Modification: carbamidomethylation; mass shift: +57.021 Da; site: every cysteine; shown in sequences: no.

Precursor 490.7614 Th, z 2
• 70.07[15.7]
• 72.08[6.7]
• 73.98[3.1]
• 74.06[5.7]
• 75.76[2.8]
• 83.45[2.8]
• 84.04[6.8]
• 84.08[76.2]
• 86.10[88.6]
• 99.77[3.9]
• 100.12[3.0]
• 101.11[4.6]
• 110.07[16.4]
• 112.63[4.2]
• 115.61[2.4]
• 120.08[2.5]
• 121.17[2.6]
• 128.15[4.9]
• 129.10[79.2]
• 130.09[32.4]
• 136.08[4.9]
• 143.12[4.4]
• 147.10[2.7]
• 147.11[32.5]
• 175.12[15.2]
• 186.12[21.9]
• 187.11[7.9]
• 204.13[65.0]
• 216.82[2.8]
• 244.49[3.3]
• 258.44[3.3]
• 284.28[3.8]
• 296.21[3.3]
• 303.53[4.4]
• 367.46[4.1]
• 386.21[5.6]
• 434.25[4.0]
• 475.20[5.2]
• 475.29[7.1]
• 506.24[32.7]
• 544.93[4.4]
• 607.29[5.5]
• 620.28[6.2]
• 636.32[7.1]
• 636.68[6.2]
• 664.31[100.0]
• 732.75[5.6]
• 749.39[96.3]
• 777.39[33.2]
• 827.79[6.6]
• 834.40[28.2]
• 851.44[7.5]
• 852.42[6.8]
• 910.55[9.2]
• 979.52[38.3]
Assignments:
- y1, 147.11
- y2, 204.13
- y5, 475.29
- b4, 506.24
- b5, 607.29
- b6, 664.31
- b7, 777.39
- b8, 834.40
- y1-H2O, 129.10
- y1-NH3, 130.09
- y2-H2O, 186.12
- y2-NH3, 187.11
- a7, 749.39
- immonium T, 74.06
- immonium K-NH3, 84.08
- immonium L/I, 86.10
- immonium K, 101.11
- immonium Y, 136.08
Assignment: YRADTGIGK (0.99)
Calculated monoisotopic mass: 979.5087 Da
Precursor mass error: -0.5 ppm
Backbone bonds with an ion: 5 of 8
Taxon: Schistosoma mansoni

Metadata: Organism of origin: Schistosoma mansoni. Recorded for this sample: material: esophageal fragment; time: adult, 45 days after mouse infection. Enzymatic digestion was performed using trypsin.